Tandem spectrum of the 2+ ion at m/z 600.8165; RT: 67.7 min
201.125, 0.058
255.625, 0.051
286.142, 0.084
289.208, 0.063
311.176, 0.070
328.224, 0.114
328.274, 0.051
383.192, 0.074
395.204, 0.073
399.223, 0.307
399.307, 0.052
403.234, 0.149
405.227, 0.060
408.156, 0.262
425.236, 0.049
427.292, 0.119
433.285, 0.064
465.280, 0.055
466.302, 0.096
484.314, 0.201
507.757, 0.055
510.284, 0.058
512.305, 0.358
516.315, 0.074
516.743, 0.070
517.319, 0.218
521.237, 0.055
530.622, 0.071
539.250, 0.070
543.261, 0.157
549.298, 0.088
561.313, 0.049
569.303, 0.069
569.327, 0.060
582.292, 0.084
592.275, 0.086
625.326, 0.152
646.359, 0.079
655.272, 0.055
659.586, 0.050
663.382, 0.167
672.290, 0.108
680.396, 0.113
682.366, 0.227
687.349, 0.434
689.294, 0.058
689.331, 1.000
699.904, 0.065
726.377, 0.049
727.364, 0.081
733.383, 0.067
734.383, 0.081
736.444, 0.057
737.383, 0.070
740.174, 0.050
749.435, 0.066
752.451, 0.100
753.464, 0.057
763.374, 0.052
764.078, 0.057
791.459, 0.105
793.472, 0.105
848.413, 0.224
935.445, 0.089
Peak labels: 286.14 = int. GLD, 399.22 = b_4, 408.16 = y_3, 484.31 = a_5, 512.31 = b_5, 521.24 = y_4, 543.26 = int. PALNM(ox), 592.28 = y_5, 625.33 = y_6-CH4SO, 672.29 = y_6-NH3, 680.40 = b_7, 689.33 = y_6, 793.47 = b_8
Suggested sequence: IGLDLPALNM(ox)Q 99%
Molecular formula: C52H89N13O17S; Calculated monoisotopic mass: 1199.6220 Da; Mass error: -3.0 ppm; Share of listed intensity explained: 40%; Bonds covered: 5 of 10; Species: Bos taurus; Termini: one end was not made by the enzyme; Residues the ladder does not order: I1-D4, N9-Q11

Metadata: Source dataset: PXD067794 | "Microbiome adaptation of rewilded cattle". The biological source of the sample is Bos taurus. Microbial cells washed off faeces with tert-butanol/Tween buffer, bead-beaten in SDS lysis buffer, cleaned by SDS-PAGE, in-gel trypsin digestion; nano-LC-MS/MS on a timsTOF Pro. Sample details: material: feces; setting: rewilded free-ranging herd, forest and coastal foraging; extract: microbial cell protein, in-gel tryptic digest. Digest: trypsin. Analysis was carried out on timsTOF Pro.